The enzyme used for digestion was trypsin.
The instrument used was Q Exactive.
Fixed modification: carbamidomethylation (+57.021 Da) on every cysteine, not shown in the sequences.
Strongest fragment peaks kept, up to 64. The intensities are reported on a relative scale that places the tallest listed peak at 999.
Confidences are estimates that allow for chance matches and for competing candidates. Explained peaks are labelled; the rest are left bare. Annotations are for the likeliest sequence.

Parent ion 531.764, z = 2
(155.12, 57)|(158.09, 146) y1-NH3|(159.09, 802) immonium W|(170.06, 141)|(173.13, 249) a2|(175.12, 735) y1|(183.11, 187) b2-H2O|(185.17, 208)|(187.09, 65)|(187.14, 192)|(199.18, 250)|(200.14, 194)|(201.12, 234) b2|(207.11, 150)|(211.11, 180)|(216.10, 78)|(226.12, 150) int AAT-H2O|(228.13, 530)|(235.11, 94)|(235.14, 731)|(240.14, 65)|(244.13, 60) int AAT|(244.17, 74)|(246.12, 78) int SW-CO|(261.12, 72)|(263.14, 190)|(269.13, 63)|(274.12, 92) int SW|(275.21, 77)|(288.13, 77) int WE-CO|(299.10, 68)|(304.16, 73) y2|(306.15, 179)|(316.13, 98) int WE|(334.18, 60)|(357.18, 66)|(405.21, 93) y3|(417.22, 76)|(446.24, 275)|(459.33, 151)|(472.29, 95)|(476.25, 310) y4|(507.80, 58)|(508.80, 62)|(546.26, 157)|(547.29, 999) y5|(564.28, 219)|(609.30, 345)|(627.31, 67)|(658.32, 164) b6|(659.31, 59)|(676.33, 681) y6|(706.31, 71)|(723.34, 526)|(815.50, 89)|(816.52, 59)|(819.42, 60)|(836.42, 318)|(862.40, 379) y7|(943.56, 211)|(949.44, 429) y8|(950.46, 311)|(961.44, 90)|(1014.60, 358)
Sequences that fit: {"LSWEAATER": "very high"}
Matched intensity: 45%
Observed mass: 1061.513 Da
Residues whose order the peaks leave open: none